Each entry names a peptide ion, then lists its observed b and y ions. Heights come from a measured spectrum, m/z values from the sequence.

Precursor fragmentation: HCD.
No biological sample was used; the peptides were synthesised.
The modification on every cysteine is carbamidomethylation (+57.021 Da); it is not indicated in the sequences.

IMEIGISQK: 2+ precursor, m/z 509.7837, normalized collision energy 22
moz 147.11; int 2; assignment y1
moz 245.13; int 38; assignment b2
moz 362.20; int 11; assignment y3
moz 374.17; int 23; assignment b3
moz 387.72; int 2; assignment y7++
moz 453.24; int 10; assignment y8++
moz 475.29; int 3; assignment y4
moz 487.26; int 5; assignment b4
moz 532.31; int 31; assignment y5
moz 544.28; int 3; assignment b5
moz 645.39; int 26; assignment y6
moz 657.36; int 3; assignment b6
moz 774.44; int 100; assignment y7
moz 905.48; int 30; assignment y8

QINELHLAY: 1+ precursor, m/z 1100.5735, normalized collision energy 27
moz 485.24; int 30; assignment b4
moz 503.26; int 63; assignment y4
moz 598.32; int 21; assignment b5
moz 616.35; int 14; assignment y5
moz 735.38; int 84; assignment b6
moz 745.39; int 9; assignment y6
moz 848.46; int 100; assignment b7
moz 859.43; int 11; assignment y7
moz 919.50; int 74; assignment b8

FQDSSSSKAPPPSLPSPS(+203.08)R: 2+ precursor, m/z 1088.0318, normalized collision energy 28
moz 276.13; int 5; assignment b2
moz 478.19; int 2; assignment b4
moz 562.28; int 3; assignment y3
moz 652.26; int 2; assignment b6
moz 739.29; int 6; assignment b7
moz 746.37; int 16; assignment y5
moz 859.45; int 3; assignment y6
moz 867.38; int 17; assignment b8
moz 892.95; int 7; assignment y16++
moz 938.42; int 85; assignment b9
moz 1043.54; int 5; assignment y8
moz 1140.59; int 12; assignment y9
moz 1237.64; int 100; assignment y10
moz 1308.68; int 21; assignment y11
moz 1429.70; int 7; assignment b14
moz 1436.77; int 3; assignment y12

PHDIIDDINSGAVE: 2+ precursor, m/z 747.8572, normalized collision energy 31
moz 148.06; int 100; assignment y1
moz 235.12; int 9; assignment b2
moz 247.13; int 62; assignment y2
moz 318.17; int 2; assignment y3
moz 350.15; int 13; assignment b3
moz 375.19; int 3; assignment y4
moz 403.69; int 4; assignment b7++
moz 460.23; int 5; assignment b8++
moz 463.23; int 17; assignment b4
moz 517.25; int 20; assignment b9++
moz 560.77; int 11; assignment b10++
moz 576.31; int 16; assignment b5
moz 589.28; int 27; assignment b11++
moz 624.80; int 12; assignment b12++
moz 691.34; int 14; assignment b6
moz 806.37; int 35; assignment b7
moz 919.45; int 31; assignment b8
moz 1033.49; int 14; assignment b9
moz 1120.53; int 4; assignment b10
moz 1248.59; int 47; assignment b12

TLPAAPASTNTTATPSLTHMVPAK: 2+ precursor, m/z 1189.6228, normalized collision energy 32
moz 147.11; int 14; assignment y1
moz 215.14; int 19; assignment b2
moz 218.15; int 9; assignment y2
moz 315.20; int 100; assignment y3
moz 383.23; int 20; assignment b4
moz 414.27; int 24; assignment y4
moz 454.27; int 27; assignment b5
moz 545.31; int 10; assignment y5
moz 682.37; int 12; assignment y6
moz 783.42; int 14; assignment y7
moz 962.99; int 48; assignment y19++
moz 998.51; int 21; assignment y20++
moz 1080.59; int 73; assignment y10
moz 1082.56; int 44; assignment y22++
moz 1181.63; int 37; assignment y11
moz 1252.67; int 32; assignment y12
moz 1353.72; int 13; assignment y13
moz 1454.77; int 17; assignment y14
moz 1568.81; int 13; assignment y15
moz 1669.86; int 15; assignment y16
moz 1756.89; int 15; assignment y17
moz 1924.98; int 38; assignment y19

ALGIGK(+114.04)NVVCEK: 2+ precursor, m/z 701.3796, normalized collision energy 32
moz 147.11; int 10; assignment y1
moz 185.13; int 24; assignment b2
moz 242.15; int 55; assignment b3
moz 276.16; int 9; assignment y2
moz 355.23; int 4; assignment b4
moz 412.26; int 1; assignment b5
moz 436.19; int 54; assignment y3
moz 495.76; int 9; assignment y7++
moz 524.27; int 19; assignment y8++
moz 535.25; int 37; assignment y4
moz 580.81; int 15; assignment y9++
moz 609.32; int 23; assignment y10++
moz 634.32; int 14; assignment y5
moz 654.39; int 5; assignment b6
moz 665.86; int 9; assignment y11++
moz 748.37; int 42; assignment y6
moz 768.44; int 1; assignment b7
moz 867.50; int 4; assignment b8
moz 966.57; int 4; assignment b9
moz 990.50; int 20; assignment y7
moz 1047.53; int 100; assignment y8
moz 1126.60; int 1; assignment b10
moz 1160.61; int 9; assignment y9
moz 1217.63; int 36; assignment y10

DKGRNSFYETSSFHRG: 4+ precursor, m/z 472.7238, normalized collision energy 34
moz 185.10; int 23; assignment y3++
moz 232.14; int 19; assignment y2
moz 244.13; int 4; assignment b2
moz 258.64; int 30; assignment y4++
moz 286.15; int 3; assignment b5++
moz 302.15; int 27; assignment y5++
moz 329.67; int 3; assignment b6++
moz 345.67; int 20; assignment y6++
moz 361.83; int 1; assignment y9+++
moz 369.20; int 100; assignment y3
moz 396.19; int 16; assignment y7++
moz 403.20; int 21; assignment b7++
moz 457.25; int 2; assignment b4
moz 458.21; int 1; assignment b12+++
moz 460.71; int 6; assignment y8++
moz 484.73; int 32; assignment b8++
moz 516.27; int 61; assignment y4
moz 542.25; int 10; assignment y9++
moz 548.92; int 5; assignment y14+++
moz 549.25; int 28; assignment b9++
moz 571.29; int 3; assignment b5
moz 599.78; int 8; assignment b10++
moz 603.30; int 58; assignment y5
moz 643.29; int 2; assignment b11++
moz 658.33; int 3; assignment b6
moz 690.33; int 35; assignment y6
moz 791.38; int 18; assignment y7
moz 805.40; int 9; assignment b7
moz 920.42; int 6; assignment y8
moz 968.46; int 3; assignment b8
moz 1083.49; int 1; assignment y9
moz 1097.50; int 2; assignment b9

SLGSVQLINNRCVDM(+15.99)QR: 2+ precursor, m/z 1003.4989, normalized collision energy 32
moz 175.12; int 50; assignment y1
moz 201.12; int 10; assignment b2
moz 258.14; int 10; assignment b3
moz 303.18; int 16; assignment y2
moz 345.18; int 10; assignment b4
moz 444.25; int 10; assignment b5
moz 450.21; int 76; assignment y3
moz 565.24; int 7; assignment y4
moz 572.30; int 7; assignment b6
moz 661.31; int 4; assignment y10++
moz 685.39; int 13; assignment b7
moz 798.47; int 6; assignment b8
moz 831.41; int 6; assignment y13++
moz 1182.66; int 9; assignment b11
moz 1441.76; int 6; assignment b13
moz 1556.78; int 100; assignment b14

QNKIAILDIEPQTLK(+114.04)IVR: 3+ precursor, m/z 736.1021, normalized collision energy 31
moz 175.12; int 11; assignment y1
moz 243.11; int 3; assignment b2
moz 274.19; int 6; assignment y2
moz 387.27; int 6; assignment y3
moz 448.76; int 14; assignment b8++
moz 484.29; int 4; assignment b4
moz 505.31; int 3; assignment b9++
moz 534.83; int 90; assignment y8++
moz 555.32; int 7; assignment b5
moz 569.83; int 2; assignment b10++
moz 629.41; int 16; assignment y4
moz 668.41; int 7; assignment b6
moz 682.38; int 3; assignment b12++
moz 742.49; int 11; assignment y5
moz 781.49; int 5; assignment b7
moz 843.54; int 29; assignment y6
moz 896.52; int 24; assignment b8
moz 971.60; int 11; assignment y7
moz 982.60; int 2; assignment y16++
moz 1009.60; int 7; assignment b9
moz 1068.65; int 100; assignment y8
moz 1138.65; int 8; assignment b10
moz 1197.69; int 12; assignment y9
moz 1425.81; int 2; assignment y11

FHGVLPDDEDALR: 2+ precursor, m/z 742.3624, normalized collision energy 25
moz 175.12; int 5; assignment y1
moz 285.13; int 78; assignment b2
moz 342.16; int 25; assignment b3
moz 359.24; int 8; assignment y3
moz 441.22; int 36; assignment b4
moz 474.27; int 2; assignment y4
moz 554.31; int 51; assignment b5
moz 603.31; int 7; assignment y5
moz 668.83; int 35; assignment y12++
moz 718.34; int 7; assignment y6
moz 766.39; int 1; assignment b7
moz 833.36; int 4; assignment y7
moz 881.42; int 1; assignment b8
moz 930.42; int 97; assignment y8
moz 1043.50; int 51; assignment y9
moz 1125.48; int 3; assignment b10
moz 1142.57; int 11; assignment y10
moz 1199.59; int 100; assignment y11